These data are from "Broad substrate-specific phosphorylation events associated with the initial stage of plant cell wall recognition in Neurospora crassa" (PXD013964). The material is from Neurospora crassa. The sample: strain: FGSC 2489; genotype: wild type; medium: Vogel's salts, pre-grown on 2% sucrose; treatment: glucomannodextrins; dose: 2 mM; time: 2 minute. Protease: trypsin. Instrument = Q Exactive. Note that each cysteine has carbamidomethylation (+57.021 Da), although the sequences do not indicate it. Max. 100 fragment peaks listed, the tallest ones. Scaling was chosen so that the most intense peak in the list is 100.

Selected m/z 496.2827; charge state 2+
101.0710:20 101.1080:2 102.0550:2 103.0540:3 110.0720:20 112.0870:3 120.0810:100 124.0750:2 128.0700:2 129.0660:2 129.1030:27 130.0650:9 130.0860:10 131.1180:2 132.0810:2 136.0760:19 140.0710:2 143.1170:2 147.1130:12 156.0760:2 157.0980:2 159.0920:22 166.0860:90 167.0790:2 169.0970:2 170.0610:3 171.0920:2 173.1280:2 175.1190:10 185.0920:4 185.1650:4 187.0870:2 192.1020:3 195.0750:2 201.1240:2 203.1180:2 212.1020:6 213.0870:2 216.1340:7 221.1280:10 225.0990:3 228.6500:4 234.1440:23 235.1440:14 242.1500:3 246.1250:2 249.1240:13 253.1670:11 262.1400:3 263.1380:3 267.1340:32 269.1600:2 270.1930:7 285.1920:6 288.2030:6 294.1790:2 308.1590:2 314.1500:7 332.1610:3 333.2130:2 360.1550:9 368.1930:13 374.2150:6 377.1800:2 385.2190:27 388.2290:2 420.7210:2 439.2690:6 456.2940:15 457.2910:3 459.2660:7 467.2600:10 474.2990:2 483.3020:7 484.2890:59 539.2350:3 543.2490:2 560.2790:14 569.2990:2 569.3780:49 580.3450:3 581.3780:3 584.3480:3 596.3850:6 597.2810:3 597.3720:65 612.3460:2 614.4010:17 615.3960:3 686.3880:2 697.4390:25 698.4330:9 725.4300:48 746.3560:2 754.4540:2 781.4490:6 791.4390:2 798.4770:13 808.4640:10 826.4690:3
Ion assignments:
166.09 y1
267.13 y2
270.19 b2
385.22 b3
484.29 b4
597.37 b5
725.43 b6
249.12 y2-H2O
377.18 y3-H2O
253.17 b2-NH3
368.19 b3-NH3
467.26 b4-NH3
580.35 b5-NH3
808.46 b7-H2O
456.29 a4
569.38 a5
697.44 a6
242.15 internal IQ
101.07 Imm-Q
112.09 Imm-R-NH3
120.08 Imm-F
Best hit: LRDVIQTF (prob. 0.99)
Formula: C45H74N12O13
Calculated mass: 990.5498 Da
Precursor mass error: +1.0 ppm
Observed mass: 990.551 Da
Peptide ends: one end was not made by the enzyme
Order not fixed by the main ion series: L1-R2